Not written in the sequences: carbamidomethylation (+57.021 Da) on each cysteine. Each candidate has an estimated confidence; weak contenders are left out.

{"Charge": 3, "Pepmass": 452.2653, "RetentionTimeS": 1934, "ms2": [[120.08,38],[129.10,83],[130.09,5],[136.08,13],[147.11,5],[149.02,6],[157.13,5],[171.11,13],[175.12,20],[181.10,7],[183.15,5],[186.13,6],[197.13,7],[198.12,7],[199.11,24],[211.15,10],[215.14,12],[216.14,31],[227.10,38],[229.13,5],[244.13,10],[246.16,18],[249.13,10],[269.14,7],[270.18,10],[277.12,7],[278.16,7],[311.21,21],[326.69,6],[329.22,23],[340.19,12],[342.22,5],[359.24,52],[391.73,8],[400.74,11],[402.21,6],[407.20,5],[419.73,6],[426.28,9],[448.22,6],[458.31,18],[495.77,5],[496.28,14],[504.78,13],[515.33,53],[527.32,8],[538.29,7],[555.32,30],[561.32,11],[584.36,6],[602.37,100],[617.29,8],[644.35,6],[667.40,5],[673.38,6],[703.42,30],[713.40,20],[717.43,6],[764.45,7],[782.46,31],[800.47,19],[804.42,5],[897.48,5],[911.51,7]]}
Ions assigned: [(175.12, "y1 +R"), (246.16, "y2 +A"), (359.24, "y3 +I"), (458.31, "y4 +V"), (515.33, "y5 +G"), (602.37, "y6 +S"), (703.42, "y7 +T"), (800.47, "y8 +P"), (400.74, "y8++"), (216.14, "b2 +SK"), (329.22, "b3 +L"), (426.28, "b4 +P"), (555.32, "b5 +E"), (326.69, "b6++ +P"), (897.48, "b9 +TSG"), (229.13, "y2-NH3"), (342.22, "y3-NH3"), (584.36, "y6-H2O"), (782.46, "y8-H2O"), (391.73, "y8-H2O++"), (911.51, "y9-H2O"), (504.78, "y10-H2O++"), (561.32, "y11-H2O++"), (198.12, "b2-H2O"), (199.11, "b2-NH3"), (311.21, "b3-H2O"), (538.29, "b5-NH3"), (527.32, "a5"), (183.15, "internal-LP-CO"), (211.15, "internal-LP"), (227.10, "internal-PE"), (244.13, "internal-SGV"), (270.18, "internal-GVI"), (340.19, "internal-LPE")]
What it could be:
1) SKLPEPTSGVIAR (98%)
Modified residues: none; Chemical formula: C59H103N17O19; Calculated monoisotopic mass: 1353.7616 Da; Precursor mass error: +9.2 ppm; Explained intensity: 66%; Bonds covered: 11 of 12; Protein's organism: Homo sapiens; Stretches of unproven order: S1-K2

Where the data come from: The material is from Homo sapiens. The experiment used HCD for fragmentation.